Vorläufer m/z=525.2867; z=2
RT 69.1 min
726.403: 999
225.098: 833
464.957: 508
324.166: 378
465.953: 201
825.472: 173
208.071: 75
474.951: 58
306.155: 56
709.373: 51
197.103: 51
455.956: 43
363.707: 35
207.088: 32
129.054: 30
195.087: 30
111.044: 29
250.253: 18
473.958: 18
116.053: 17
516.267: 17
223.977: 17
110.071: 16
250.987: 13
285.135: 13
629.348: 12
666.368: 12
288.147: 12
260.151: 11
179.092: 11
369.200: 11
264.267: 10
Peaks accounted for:
- 369.200: y3 +HGR
- 516.267: y4 +F
- 629.348: y5 +I
- 726.403: y6 +P
- 363.707: y6++
- 825.472: y7 +V
- 225.098: b2 +SH
- 324.166: b3 +V
- 709.373: y6-NH3
- 207.088: b2-H2O
- 306.155: b3-H2O
- 197.103: a2
- 195.087: int. HG
- 285.135: int. FH
- 110.071: immonium H
Interpretation: SHVPIFHGR (near certain)
Error: +2.1 ppm
Bonds covered: 5 of 8
From protein: Killer cell immunoglobulin-like receptor 3DL2 (KIR3DL2, P43630)
Location: 66-74
Organism: Homo sapiens
Measured neutral mass: 1048.559 Da

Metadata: The sample was prepared from Homo sapiens. Enzyme used for proteolysis: trypsin. Tandem mass spectra were obtained by HCD.